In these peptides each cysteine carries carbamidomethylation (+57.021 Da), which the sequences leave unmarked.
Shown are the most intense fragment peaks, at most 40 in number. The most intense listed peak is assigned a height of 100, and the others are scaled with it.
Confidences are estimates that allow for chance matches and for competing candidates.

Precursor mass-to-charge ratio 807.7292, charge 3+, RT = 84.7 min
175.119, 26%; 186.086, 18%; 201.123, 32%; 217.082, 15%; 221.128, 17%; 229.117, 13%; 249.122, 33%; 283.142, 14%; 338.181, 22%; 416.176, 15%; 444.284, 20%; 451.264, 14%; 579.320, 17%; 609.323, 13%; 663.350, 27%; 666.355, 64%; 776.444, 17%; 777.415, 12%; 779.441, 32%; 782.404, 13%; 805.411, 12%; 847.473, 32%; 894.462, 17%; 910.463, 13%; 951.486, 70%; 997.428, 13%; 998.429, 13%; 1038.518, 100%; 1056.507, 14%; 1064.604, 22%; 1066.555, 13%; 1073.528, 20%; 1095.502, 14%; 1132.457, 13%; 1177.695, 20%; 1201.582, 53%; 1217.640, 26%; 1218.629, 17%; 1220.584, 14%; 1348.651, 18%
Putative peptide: ANETPVGLAGYFYSGDISQIYR (99%)
PTMs: none | Chemical formula: C110H161N27O35 | Mass error: +0.4 ppm | Intensity explained: 62% | Bond coverage: 15 of 21 | From protein: Aldehyde dehydrogenase domain-containing protein (100117954, A0A7M7TBB3) | Residues: 429-450 | Taxon: Nasonia vitripennis | Neutral mass: 2420.166 Da
Fragment matches: y9 1038.518; y8 951.486; y5 666.355; y10 1201.582; int(IS) 201.123; y6 779.441; y1 175.119; y2 338.181; b11 1073.528; b2 186.086; y11 1348.651; y7 894.462; y4 579.320; b4 416.176; y3 451.264; b11-NH3 1056.507; b12 1220.584; int(DI) 229.117; b8 782.404; b10 910.463

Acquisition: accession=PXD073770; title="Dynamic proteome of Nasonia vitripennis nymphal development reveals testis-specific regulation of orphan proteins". Sample organism: Nasonia vitripennis. Protease used: trypsin. Spectra from Q Exactive HF.